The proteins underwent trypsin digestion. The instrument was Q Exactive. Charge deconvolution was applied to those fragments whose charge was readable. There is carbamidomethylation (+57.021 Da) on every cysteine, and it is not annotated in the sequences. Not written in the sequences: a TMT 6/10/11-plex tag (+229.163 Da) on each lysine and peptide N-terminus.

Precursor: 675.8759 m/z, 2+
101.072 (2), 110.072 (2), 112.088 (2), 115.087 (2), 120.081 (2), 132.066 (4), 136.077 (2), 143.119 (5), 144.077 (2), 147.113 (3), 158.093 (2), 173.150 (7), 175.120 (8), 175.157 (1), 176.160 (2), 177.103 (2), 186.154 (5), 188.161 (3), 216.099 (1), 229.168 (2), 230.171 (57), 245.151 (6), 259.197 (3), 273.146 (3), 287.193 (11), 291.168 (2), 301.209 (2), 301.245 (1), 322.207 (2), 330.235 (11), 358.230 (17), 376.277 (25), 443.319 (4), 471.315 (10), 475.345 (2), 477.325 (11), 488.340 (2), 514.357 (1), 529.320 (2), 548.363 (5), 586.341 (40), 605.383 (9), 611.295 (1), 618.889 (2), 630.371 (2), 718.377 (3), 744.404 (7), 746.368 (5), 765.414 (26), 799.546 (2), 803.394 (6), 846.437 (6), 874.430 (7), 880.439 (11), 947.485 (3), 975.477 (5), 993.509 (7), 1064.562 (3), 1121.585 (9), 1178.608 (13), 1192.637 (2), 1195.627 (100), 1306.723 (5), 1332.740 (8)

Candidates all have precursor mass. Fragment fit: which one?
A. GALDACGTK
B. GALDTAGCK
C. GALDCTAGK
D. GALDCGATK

GALDCGATK, labeled D. Matched b and y ions per candidate: 12 for A, 10 for B, 12 for C and 15 for D.

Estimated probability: 99%
Fragment annotation: y1 (376.277) | y2 (477.325) | y3 (548.363) | y4 (605.383) | y5 (765.414) | y6 (880.439) | y8 (1064.562) | b1 (287.193) | b2 (358.230) | b3 (471.315) | b4 (586.341) | b5 (746.368) | b6 (803.394) | b7 (874.430) | b8 (975.477) | a1 (259.197) | a2 (330.235) | a3 (443.319) | a5 (718.377) | a7 (846.437) | a8 (947.485) | cleaved tag (230.171)